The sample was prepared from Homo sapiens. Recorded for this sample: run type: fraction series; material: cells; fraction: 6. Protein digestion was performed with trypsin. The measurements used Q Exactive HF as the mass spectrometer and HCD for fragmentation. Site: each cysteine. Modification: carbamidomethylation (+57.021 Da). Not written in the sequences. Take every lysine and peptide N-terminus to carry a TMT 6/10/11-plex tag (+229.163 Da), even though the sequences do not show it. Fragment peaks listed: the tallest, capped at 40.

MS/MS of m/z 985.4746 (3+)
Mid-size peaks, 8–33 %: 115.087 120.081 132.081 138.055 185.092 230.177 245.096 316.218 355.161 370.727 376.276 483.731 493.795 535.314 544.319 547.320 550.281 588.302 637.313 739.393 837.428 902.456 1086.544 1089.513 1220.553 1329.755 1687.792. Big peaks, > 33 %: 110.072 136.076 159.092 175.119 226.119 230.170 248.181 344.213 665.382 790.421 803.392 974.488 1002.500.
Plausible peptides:
- NPM(ox)TNYTTVPQELMDHSISPFMR (confidence 99%)
Modifications: oxidation on M3 | Elemental formula: C125[13C]4H201N32[15N]O40S3 | Precursor mass error: +1.5 ppm | Explained intensity: 49% | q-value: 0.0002 | Protein match: Sulfotransferase 1A3 (SULT1A3, P0DMM9) | Species: Homo sapiens | Precursor neutral mass: 2953.402 Da
Ion assignments:
110.072	imm H
120.081	imm F
136.076	imm Y
175.119	y1
230.170	whole tag
316.218	a1
344.213	b1
355.161	PQE internal
550.281	y4
588.302	b3
637.313	y5
739.393	b5-CH4SO
803.392	b5
837.428	y7
902.456	b6-CH4SO
974.488	y8
1089.513	y9
1220.553	y10
1687.792	y14